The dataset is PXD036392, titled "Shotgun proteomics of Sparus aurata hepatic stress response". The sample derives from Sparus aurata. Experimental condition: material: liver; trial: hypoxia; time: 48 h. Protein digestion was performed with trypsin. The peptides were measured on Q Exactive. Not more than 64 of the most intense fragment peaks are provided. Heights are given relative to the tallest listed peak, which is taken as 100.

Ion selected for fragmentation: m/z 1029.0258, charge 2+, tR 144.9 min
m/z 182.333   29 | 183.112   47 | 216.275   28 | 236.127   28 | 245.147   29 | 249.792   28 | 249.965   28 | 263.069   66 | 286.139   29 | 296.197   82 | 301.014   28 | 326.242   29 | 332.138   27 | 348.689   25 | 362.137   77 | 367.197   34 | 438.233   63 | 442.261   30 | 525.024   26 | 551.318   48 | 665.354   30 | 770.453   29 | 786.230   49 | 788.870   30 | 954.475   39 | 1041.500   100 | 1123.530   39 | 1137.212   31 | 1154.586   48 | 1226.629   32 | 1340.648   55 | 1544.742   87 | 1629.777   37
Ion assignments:
183.11 b2-H2O
296.20 b3-H2O
367.20 y3
438.23 y4
551.32 y5
665.35 y6
954.48 y9
1041.50 y10
1154.59 y11
1340.65 y13
1544.74 y15
Best candidate: VTIAQGFDALSSMANIAGYK (good, 90%)
Molecular formula: C91H145N23O29S; Mass error: +3.5 ppm; Share of listed intensity explained: 46%; Backbone bonds with an ion: 9 of 19; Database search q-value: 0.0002; Protein match: NAD(P) transhydrogenase, mitochondrial (NNT, A0A671Y162); Position in protein: 184-203; Species: Sparus aurata